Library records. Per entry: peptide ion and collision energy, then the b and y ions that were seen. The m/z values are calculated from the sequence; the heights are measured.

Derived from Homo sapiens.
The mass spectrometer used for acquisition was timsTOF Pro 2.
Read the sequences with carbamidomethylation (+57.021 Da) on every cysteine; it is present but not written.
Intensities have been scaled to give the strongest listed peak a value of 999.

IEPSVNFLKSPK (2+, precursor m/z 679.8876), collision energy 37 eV
932.556, 999 [y8];
572.377, 990 [y5];
1116.641, 736 [y10];
1245.684, 699 [y11];
331.198, 690 [y3];
1115.609, 645 [b10];
719.445, 627 [y6];
787.398, 409 [b7];
833.488, 409 [y7];
1019.588, 336 [y9]

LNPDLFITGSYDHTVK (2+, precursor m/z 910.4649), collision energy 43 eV
700.366, 999 [b6];
762.378, 877 [y6];
906.432, 657 [y8];
813.451, 506 [b7];
1120.563, 469 [y10];
440.214, 461 [b4];
484.288, 444 [y4];
599.315, 444 [y5];
914.498, 436 [b8];
971.520, 416 [b9];
1267.632, 400 [y11];
228.134, 383 [b2];
1592.796, 371 [y14];
1007.479, 363 [y9];
1380.716, 339 [y12];
849.410, 224 [y7];
347.229, 204 [y3];
1495.743, 192 [y13];
553.298, 102 [b5]

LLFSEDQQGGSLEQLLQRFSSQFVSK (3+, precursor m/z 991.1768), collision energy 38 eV
1070.063, 999 [y19^2];
1191.606, 943 [y21^2];
705.345, 825 [b6];
720.404, 721 [y12^2];
607.320, 645 [y10^2];
1256.127, 603 [y22^2];
1369.693, 555 [b24^2];
1299.643, 541 [y23^2];
833.404, 486 [b7];
1006.034, 472 [y18^2];
374.244, 444 [b3];
1373.178, 416 [y24^2];
961.463, 409 [b8];
1162.537, 402 [b11];
461.276, 381 [b4];
1018.484, 361 [b9];
977.523, 291 [y17^2];
1095.563, 250 [b19^2];
1134.093, 90 [y20^2]

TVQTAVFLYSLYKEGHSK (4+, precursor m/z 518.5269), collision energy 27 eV
662.848, 999 [y11^2];
606.306, 616 [y10^2];
736.383, 534 [y12^2];
961.510, 530 [y8];
481.259, 500 [y8^2];
501.267, 500 [b5];
871.959, 482 [y15^2];
524.775, 405 [y9^2];
557.268, 357 [y5];
430.230, 289 [b4];
600.335, 245 [b6];
1048.542, 177 [y9];
848.426, 129 [y7]

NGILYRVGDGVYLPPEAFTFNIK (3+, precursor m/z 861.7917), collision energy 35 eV
638.850, 999 [y11^2];
1163.609, 999 [y10];
654.341, 901 [b12^2];
872.457, 873 [b16^2];
981.510, 803 [b18^2];
710.883, 755 [b13^2];
759.409, 755 [b14^2];
907.975, 740 [b17^2];
1012.036, 705 [y18^2];
1420.758, 601 [b13];
533.782, 594 [y9^2];
572.809, 573 [b11^2];
798.427, 489 [y14^2];
840.461, 384 [y7];
1144.611, 342 [b11];
769.424, 328 [y6];
969.504, 272 [y8];
1276.694, 161 [y11];
582.308, 154 [y10^2];
1066.557, 126 [y9];
1307.674, 91 [b12]

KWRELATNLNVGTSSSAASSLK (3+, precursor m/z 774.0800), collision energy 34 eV
995.500, 999 [y11];
742.404, 690 [b13^2];
613.836, 629 [b10^2];
663.370, 619 [b11^2];
1096.569, 533 [y21^2];
713.409, 461 [b5];
750.399, 456 [y8];
500.272, 441 [b8^2];
556.814, 360 [b9^2];
784.446, 345 [b6];
1226.664, 335 [b10];
663.367, 304 [y7];
1208.612, 259 [y13];
829.436, 243 [b15^2];
938.479, 238 [y10];
1094.569, 228 [y12];
1112.621, 198 [b9];
1382.754, 193 [b12];
999.537, 172 [b8];
837.431, 107 [y9]

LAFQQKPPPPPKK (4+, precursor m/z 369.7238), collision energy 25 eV
275.208, 999 [y2];
469.313, 759 [y4];
646.380, 691 [y11^2];
566.366, 554 [y5];
663.419, 520 [y6];
372.261, 493 [y3];
760.472, 315 [y7]